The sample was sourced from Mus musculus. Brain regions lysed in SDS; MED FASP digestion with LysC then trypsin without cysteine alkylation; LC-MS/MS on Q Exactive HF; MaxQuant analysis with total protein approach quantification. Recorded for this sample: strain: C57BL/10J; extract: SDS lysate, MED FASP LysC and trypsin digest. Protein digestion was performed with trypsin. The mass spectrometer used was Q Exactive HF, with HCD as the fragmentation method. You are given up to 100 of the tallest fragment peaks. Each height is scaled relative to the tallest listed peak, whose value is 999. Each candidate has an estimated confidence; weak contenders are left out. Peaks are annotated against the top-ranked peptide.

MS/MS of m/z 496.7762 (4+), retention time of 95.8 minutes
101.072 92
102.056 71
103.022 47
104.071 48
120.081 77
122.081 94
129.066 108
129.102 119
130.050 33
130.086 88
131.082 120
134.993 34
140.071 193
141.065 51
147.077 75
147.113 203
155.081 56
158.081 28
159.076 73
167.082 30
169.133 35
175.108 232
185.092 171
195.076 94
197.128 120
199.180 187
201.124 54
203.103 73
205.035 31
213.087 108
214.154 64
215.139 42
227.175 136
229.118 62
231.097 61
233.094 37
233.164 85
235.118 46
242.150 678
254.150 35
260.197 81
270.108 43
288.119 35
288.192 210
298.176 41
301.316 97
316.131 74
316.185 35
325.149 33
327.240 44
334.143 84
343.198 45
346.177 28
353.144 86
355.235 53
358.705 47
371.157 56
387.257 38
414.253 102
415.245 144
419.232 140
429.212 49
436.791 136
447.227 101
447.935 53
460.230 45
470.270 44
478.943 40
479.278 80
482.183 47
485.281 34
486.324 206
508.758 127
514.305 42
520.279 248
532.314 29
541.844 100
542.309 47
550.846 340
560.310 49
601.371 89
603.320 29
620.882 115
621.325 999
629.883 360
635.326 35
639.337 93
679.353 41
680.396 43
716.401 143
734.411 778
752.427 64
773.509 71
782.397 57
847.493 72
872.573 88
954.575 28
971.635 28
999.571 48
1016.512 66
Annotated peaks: {"147.113": "y_1", "635.326": "y_6", "782.397": "y_7", "460.230": "y_8²⁺", "1016.512": "y_9", "508.758": "y_9²⁺", "679.353": "y_12²⁺", "514.305": "b_5", "129.102": "y_1-H2O", "130.086": "y_1-NH3", "233.164": "a_2", "102.056": "E immonium", "120.081": "F immonium"}
Leading candidate: FLGPVIVEIPHFGSMRGK, 0.90
Modifications: none
Chemical formula: C93H146N24O22S
Intensity explained: 10%
Bonds covered: 7 of 17
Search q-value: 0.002
From protein: Ankyrin-3 (Ank3, G5E8K5)
Residues: 1057-1074
Peptide ends: one end was not made by the enzyme